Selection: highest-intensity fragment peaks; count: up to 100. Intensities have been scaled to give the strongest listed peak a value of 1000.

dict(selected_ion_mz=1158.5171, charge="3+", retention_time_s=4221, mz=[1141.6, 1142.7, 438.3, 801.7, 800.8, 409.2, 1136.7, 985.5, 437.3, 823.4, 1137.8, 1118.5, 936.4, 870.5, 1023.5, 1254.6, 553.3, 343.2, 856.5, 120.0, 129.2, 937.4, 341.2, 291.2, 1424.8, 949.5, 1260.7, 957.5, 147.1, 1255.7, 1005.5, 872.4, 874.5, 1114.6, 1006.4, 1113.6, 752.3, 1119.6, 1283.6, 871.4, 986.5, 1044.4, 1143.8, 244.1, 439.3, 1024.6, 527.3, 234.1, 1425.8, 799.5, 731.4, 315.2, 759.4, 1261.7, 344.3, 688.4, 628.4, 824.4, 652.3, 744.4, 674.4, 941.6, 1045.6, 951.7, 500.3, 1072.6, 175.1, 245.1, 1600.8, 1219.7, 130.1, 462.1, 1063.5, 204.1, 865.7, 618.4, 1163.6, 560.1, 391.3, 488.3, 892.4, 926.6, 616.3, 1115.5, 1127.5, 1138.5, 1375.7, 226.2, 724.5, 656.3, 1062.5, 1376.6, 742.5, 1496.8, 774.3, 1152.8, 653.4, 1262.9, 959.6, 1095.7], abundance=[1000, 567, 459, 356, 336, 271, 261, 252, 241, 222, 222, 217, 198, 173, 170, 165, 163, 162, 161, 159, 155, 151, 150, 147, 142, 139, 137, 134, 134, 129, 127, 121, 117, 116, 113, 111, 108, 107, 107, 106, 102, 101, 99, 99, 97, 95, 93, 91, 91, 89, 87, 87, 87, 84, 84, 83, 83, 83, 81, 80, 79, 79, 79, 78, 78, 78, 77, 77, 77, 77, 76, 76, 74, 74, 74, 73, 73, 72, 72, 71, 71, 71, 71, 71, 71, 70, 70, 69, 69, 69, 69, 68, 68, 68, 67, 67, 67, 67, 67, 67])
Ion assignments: 120.0 -> immonium F, 129.2 -> y1-H2O, 147.1 -> y1, 234.1 -> y2, 291.2 -> y3, 341.2 -> b6^2, 409.2 -> a4, 437.3 -> b4, 438.3 -> y4, 439.3 -> y4 iso1, 553.3 -> y5, 652.3 -> y6, 688.4 -> y12^2, 752.3 -> b7, 799.5 -> y7, 800.8 -> y14^2, 823.4 -> b8, 824.4 -> b8 iso1, 856.5 -> y15-H2O^2, 865.7 -> y15^2, 870.5 -> y8, 871.4 -> y8 iso1, 936.4 -> b9, 951.7 -> y17^2, 985.5 -> y9, 986.5 -> y9 iso1, 1005.5 -> b10-H2O, 1023.5 -> b10, 1024.6 -> b10 iso1, 1095.7 -> y10-H2O, 1113.6 -> y10, 1118.5 -> b11-H2O, 1136.7 -> b11, 1137.8 -> b11 iso1, 1260.7 -> y11, 1261.7 -> y11 iso1, 1283.6 -> b12, 1375.7 -> y12, 1376.6 -> y12 iso1, 1600.8 -> y14
Rank 1: [Gln->pyro-Glu]-QTSHPM[Oxidation]AAISIFC[Carbamidomethyl]EGDEPQDFKDAFVDFGSK
Estimated probability: 99%
Runners-up: none found
Chemical formula: C153H221N37O52S2; Calculated monoisotopic mass: 3472.5228 Da; Share of listed intensity explained: 46%; Backbone bonds with an ion: 23 of 30; Source protein: Gelsolin-like domain-containing protein (A0A913XSL7); Observed mass: 3472.529 Da; Residues the ladder does not order: Q1-H4, P5-M6, C13-E14, G15-D16, P18-Q19

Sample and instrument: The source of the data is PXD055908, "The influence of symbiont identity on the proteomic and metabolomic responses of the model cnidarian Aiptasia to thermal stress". organism=Exaiptasia diaphana. Sample details: material: host tissue fraction (symbionts removed). Proteolysis: trypsin. MS2 spectra: HCD, acquired on Orbitrap Fusion Lumos. MS2 resolution: low (0.5 m/z tolerance).